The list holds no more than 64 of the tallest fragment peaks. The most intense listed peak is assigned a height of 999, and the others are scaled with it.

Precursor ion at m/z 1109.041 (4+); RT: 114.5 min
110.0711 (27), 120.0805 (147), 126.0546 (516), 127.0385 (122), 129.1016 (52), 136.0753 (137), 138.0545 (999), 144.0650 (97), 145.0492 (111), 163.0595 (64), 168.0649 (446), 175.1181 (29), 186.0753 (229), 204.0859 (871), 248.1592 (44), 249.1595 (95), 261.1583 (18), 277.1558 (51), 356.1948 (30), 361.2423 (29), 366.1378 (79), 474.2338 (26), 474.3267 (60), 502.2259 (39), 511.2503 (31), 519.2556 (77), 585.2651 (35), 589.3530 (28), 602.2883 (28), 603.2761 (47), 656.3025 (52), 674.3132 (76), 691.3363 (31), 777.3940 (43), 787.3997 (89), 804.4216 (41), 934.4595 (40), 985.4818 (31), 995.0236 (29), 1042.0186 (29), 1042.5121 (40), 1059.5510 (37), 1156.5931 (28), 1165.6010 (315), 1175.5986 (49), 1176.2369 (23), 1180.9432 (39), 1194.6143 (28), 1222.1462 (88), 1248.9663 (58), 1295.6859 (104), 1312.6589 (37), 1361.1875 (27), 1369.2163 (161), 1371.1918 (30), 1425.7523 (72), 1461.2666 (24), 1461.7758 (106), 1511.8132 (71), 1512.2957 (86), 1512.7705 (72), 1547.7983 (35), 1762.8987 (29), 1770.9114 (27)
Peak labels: -
Match: unidentified
Observed mass: 4432.135 Da

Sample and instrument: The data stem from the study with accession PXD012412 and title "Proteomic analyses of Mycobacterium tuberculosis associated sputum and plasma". Organisms in this study: Mycobacterium tuberculosis and Homo sapiens. Experimental condition: extract: FASP tryptic digest. Enzymatic digestion was performed using trypsin. Instrument used: Q Exactive. Fragmentation used: HCD.